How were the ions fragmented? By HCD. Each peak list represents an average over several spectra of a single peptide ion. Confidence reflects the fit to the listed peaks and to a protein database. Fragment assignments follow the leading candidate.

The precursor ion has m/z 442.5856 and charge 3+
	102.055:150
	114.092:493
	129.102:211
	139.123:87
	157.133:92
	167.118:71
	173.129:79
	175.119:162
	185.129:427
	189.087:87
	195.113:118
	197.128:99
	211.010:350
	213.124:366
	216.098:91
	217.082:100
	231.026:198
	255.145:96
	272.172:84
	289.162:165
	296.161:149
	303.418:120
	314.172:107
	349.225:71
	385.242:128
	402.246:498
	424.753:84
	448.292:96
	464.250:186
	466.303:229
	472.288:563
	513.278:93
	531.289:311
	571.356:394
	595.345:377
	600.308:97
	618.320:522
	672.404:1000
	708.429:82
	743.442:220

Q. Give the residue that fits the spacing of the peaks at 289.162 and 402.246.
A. The gap comes to 113.084. The residue that fits is leucine or isoleucine (L/I), residue mass 113.084.

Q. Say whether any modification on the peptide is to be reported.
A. Yes, namely cyclisation to pyroglutamate on E1.

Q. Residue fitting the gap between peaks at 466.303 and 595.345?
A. The gap is 129.042, which matches glutamate (E), residue mass 129.043.

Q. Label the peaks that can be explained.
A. immonium E 102.06, y_1 175.12, a_2 197.13, y_2 289.16, y_3 402.25, b_4-H2O 448.29, b_4 466.30, y_4-H2O 513.28, y_4 531.29, b_5 595.35, y_5-H2O 600.31, y_5 618.32, b_6 708.43

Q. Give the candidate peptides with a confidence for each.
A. E[Glu->pyro-Glu]IKIEISELNR
Conf.: 99%

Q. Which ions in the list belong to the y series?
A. y1, y2, y3, y4 and y5.